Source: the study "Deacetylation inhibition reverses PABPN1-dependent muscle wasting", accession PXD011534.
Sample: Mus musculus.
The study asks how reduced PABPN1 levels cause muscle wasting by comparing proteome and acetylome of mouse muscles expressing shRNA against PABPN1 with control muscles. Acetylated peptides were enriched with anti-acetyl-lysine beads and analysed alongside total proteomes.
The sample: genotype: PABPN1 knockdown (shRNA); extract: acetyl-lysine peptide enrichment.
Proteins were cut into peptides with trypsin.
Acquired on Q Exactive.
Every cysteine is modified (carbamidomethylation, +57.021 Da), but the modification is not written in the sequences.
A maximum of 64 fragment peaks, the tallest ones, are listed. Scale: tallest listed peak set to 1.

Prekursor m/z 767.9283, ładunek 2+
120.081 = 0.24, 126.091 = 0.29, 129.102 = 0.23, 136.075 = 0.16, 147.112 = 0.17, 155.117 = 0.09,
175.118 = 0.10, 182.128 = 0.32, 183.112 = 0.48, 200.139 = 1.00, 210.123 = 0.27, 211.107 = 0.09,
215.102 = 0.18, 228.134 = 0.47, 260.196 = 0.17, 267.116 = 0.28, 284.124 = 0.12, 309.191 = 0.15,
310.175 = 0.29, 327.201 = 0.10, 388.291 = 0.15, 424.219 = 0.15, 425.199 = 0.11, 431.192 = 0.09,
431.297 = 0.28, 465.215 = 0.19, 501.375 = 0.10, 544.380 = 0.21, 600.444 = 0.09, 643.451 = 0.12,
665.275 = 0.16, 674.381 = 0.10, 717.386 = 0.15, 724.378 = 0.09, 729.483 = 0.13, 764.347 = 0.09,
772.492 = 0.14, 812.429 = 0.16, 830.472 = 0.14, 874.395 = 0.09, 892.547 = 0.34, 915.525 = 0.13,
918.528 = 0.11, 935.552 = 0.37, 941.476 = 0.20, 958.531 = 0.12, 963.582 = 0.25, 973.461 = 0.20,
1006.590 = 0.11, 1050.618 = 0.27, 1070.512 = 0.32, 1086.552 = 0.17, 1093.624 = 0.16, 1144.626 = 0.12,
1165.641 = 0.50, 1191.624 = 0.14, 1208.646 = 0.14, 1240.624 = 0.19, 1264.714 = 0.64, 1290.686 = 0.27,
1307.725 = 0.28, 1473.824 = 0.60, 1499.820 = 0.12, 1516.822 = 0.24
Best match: QVVDSAYEVIK[Carbamyl]LK 90%
Calculated mass: 1533.8403 Da; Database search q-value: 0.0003; Protein: L-lactate dehydrogenase A chain (Ldha, P06151); Location: 233-245; Protein's organism: Mus musculus
Annotated peaks: 200.139 -> a2, 228.134 -> b2, 935.552 -> y7, 310.175 -> b3-17, 431.297 -> y3, 1307.725 -> y11, 1290.686 -> y11-17, 210.123 -> b2-18, 129.102 -> y1-18, 544.380 -> y4, 973.461 -> b9-18, 215.102 -> VD internal, 147.112 -> y1, 1086.552 -> b10-18, 260.196 -> y2, 136.075 -> immonium Y, 1093.624 -> y9, 309.191 -> b3-18, 424.219 -> b4-18, 772.492 -> y6, 1191.624 -> y10-17, 1208.646 -> y10, 643.451 -> y5, 425.199 -> b4-17, 918.528 -> y7-17, 1006.590 -> y8, 327.201 -> b3, 874.395 -> b8-18, 211.107 -> b2-17